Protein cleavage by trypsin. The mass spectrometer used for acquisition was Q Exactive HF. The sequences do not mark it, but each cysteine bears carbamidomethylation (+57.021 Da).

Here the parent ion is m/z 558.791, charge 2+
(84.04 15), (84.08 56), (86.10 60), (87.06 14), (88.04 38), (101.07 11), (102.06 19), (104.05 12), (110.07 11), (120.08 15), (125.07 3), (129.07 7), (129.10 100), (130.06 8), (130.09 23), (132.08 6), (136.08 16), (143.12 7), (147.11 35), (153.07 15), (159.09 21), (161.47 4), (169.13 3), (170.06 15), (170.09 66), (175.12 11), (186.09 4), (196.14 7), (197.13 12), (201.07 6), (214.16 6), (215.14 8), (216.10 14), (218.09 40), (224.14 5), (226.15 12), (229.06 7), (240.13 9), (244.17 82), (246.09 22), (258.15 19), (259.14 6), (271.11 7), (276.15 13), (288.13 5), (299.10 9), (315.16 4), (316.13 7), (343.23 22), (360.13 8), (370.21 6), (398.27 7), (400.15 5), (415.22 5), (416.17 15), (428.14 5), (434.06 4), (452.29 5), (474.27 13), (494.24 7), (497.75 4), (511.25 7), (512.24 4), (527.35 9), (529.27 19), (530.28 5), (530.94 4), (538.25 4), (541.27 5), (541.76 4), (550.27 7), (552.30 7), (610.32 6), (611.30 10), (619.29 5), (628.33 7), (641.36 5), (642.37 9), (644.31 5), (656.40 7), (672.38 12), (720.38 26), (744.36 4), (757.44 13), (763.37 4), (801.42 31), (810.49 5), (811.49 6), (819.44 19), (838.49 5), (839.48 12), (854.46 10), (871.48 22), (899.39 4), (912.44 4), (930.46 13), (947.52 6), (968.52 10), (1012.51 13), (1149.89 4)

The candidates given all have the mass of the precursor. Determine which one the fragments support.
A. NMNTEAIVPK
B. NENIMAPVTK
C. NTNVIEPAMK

Choice A, NMNTEAIVPK. Ion matches (b and y): 9 for A, 1 for B and 2 for C.

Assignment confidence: 0.99
Assignments:
84.04: imm. E-H2O
84.08: imm. K-NH3
86.10: imm. L/I
87.06: a(1)
102.06: imm. E
104.05: imm. M
129.10: y(1)-H2O
130.09: y(1)-NH3
147.11: y(1)
218.09: a(2)
226.15: y(2)-H2O
229.06: b(2)-NH3
244.17: y(2)
246.09: b(2)
343.23: y(3)
360.13: b(3)
415.22: int. TEAI
416.17: int. NTEA
527.35: y(5)
550.27: precursor-NH3++
656.40: y(6)
757.44: y(7)
854.46: y(8)-NH3
871.48: y(8)